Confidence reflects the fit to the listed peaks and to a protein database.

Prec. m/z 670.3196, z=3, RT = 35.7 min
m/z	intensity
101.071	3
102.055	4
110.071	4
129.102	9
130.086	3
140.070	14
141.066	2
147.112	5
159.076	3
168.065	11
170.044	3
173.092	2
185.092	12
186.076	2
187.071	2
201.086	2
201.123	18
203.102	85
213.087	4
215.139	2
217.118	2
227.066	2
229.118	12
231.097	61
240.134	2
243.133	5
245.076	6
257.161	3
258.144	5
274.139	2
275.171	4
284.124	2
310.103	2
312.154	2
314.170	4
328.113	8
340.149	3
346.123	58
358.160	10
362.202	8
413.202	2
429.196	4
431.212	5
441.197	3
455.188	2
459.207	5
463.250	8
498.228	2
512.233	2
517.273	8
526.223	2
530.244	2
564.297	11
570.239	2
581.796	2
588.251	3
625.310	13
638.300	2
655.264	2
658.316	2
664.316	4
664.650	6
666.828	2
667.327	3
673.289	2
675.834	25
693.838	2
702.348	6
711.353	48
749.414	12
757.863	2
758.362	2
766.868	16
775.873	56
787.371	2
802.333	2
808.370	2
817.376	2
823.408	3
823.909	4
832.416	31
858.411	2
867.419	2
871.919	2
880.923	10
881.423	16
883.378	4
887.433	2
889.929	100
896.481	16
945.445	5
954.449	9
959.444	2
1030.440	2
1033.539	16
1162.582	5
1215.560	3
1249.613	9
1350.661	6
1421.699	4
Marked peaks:
147.112 → y1+ +K
275.171 → y2+ +Q
362.202 → y3+ +S
463.250 → y4+ +T
564.297 → y5+ +T
749.414 → y6+ +K(cam)
896.481 → y7+ +F
1033.539 → y8+ +H
517.273 → y8++
1162.582 → y9+ +E
581.796 → y9++
1249.613 → y10+ +S
625.310 → y10++
1350.661 → y11+ +T
675.834 → y11++
1421.699 → y12+ +A
711.353 → y12++
775.873 → y13++ +E
832.416 → y14++ +L
889.929 → y15++ +D
954.449 → y16++ +E
231.097 → b2+ +TE
346.123 → b3+ +D
459.207 → b4+ +L
588.251 → b5+ +E
129.102 → y1-H2O+
130.086 → y1-NH3+
257.161 → y2-H2O+
258.144 → y2-NH3+
173.092 → y3-NH3++
274.139 → y5-NH3++
666.828 → y11-H2O++
667.327 → y11-NH3++
702.348 → y12-H2O++
766.868 → y13-H2O++
823.408 → y14-H2O++
823.909 → y14-NH3++
880.923 → y15-H2O++
881.423 → y15-NH3++
945.445 → y16-H2O++
213.087 → b2-H2O+
328.113 → b3-H2O+
441.197 → b4-H2O+
570.239 → b5-H2O+
203.102 → a2+
431.212 → a4+
664.316 → prec-H2O+++
201.086 → int. EA
201.123 → int. DL-CO
215.139 → int. LE-CO
227.066 → int. ED-H2O
229.118 → int. DL
243.133 → int. LE
245.076 → int. ED
314.170 → int. LEA
340.149 → int. EDL-H2O
358.160 → int. EDL
429.196 → int. DLEA
455.188 → int. TSEH
101.071 → Imm-Q
102.055 → Imm-E
110.071 → Imm-H
664.650 → prec-H2O+++ isotope
Assignment: TEDLEATSEHFK(cam)TTSQK
Certainty: probable
Modified residues: carbamidomethylation on K12; Theoretical neutral mass: 2007.9385 Da; Explained intensity: 88%; Cleavages seen: 16 of 16; Source protein: Vesicle-associated membrane protein 8 (VAMP8, Q9BV40); Species: Homo sapiens; Residues whose order the peaks leave open: none

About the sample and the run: The origin of the sample is Homo sapiens. For digestion, trypsin was used. Fragment spectra were generated by HCD and measured on LTQ Orbitrap.